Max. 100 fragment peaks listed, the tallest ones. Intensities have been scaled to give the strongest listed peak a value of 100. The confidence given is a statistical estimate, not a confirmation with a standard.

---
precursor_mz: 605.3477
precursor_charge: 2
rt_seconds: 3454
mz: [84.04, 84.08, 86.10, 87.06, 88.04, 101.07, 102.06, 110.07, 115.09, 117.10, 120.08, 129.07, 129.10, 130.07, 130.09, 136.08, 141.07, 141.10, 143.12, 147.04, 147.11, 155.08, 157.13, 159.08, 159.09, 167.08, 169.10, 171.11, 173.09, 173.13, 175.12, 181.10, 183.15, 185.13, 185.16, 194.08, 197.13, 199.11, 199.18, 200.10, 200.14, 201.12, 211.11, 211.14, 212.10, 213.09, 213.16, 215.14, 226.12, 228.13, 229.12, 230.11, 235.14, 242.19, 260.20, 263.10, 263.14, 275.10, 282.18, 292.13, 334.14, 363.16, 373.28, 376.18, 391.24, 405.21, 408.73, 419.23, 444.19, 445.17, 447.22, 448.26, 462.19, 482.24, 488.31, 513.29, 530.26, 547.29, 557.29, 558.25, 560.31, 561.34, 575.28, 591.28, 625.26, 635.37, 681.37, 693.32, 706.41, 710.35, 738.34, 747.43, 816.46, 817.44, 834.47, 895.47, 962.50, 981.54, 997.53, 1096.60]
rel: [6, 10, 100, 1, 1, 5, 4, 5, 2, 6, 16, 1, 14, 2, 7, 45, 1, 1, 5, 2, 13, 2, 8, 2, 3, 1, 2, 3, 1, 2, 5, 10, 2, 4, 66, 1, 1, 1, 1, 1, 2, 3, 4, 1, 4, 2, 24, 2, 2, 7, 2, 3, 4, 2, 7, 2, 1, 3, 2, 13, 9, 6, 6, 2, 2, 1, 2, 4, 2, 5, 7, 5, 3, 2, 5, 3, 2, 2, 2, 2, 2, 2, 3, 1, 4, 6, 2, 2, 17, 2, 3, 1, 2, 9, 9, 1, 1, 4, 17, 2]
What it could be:
1. IVYQAFDIIK	firm
PTMs: none
Calculated mass: 1208.6805 Da
Error: +0.3 ppm
Explained intensity: 71%
Bond coverage: 9 of 9
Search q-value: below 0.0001
Protein match: Small ribosomal subunit protein uS7c (rps7, A0T0K5)
Position in protein: 42-51
Organism: Phaeodactylum tricornutum
Fragment ions:
imm L/I 86.10
a2 185.16
imm Y 136.08
b2 213.16
y8 997.53
y6 706.41
imm F 120.08
y1-H2O 129.10
internal YQ 292.13
y1 147.11
imm K-NH3 84.08
y7 834.47
y7-NH3 817.44
internal AFD 334.14
y2 260.20
y1-NH3 130.09
internal AFDI 447.22
imm Q-NH3 84.04
y3 373.28
internal YQA 363.16
y5 635.37
y4 488.31
imm Q 101.07
internal VY-CO 235.14
internal DI-CO 201.12
y9 1096.60
internal FDI 376.18
internal FD 263.10
y7-H2O 816.46
y7-H2O++ 408.73
internal DI 229.12
y2-H2O 242.19
internal QA 200.10
internal VY 263.14
imm D 88.04

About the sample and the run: The sample originates from Phaeodactylum tricornutum. The sample: material: cells. Digestion of the proteins employed trypsin. MS instrument: Q Exactive Plus.